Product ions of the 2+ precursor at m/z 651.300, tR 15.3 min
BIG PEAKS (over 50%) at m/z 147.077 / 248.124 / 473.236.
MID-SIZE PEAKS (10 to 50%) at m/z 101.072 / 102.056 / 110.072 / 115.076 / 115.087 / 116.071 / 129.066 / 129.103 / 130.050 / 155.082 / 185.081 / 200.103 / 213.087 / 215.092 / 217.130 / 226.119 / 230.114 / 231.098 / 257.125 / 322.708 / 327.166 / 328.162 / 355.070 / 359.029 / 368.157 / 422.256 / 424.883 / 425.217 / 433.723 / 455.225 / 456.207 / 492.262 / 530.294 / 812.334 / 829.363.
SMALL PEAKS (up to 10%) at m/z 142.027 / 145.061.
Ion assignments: 101.072 (a2) | 129.066 (b2) | 130.050 (y1-17) | 147.077 (y1) | 200.103 (b3) | 226.119 (internal QP) | 230.114 (y2-18) | 231.098 (y2-17) | 248.124 (y2) | 257.125 (internal AQG) | 327.166 (internal PQT) | 328.162 (b4) | 368.157 (b5-17) | 455.225 (y4-18) | 456.207 (y4-17) | 473.236 (y4) | 812.334 (b9-17) | 829.363 (b9)
Match: GAAQGAMNQPQTQ, probability 0.99
Mods: none | Chemical formula: C51H84N18O20S | Theoretical neutral mass: 1300.5830 Da | Matched intensity: 63% | Cleavages seen: 6 of 12 | Source protein: Secretory carrier-associated membrane protein 5 (Scamp5, Q9JKD3) | Location: 210-222 | Organism: Mus musculus | Measured neutral mass: 1300.585 Da | Stretches of unproven order: G1-A2, G5-Q9, P10-Q11

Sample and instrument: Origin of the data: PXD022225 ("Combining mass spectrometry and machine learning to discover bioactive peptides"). Taxonomy: Mus musculus. Peptidome map of seven metabolically active mouse tissues (liver, muscle, ileum, brain, pancreas, epididymal and subcutaneous fat) from four diabetes-research mouse groups: leptin receptor-deficient db/db versus db/+ on C57BL/KS, and C57BL/6J on low-fat versus high-fat diet, with 12 animals per group. The data were used to train a machine learning model that ranks candidate bioactive peptides, some of which were then tested for function. Conditions of this sample: material: brain; strain: C57BL/KS; genotype: Lepr db/+; health: lean control; time: age 15 weeks. Enzyme: none (no digestion step). Fragment ions were generated by HCD.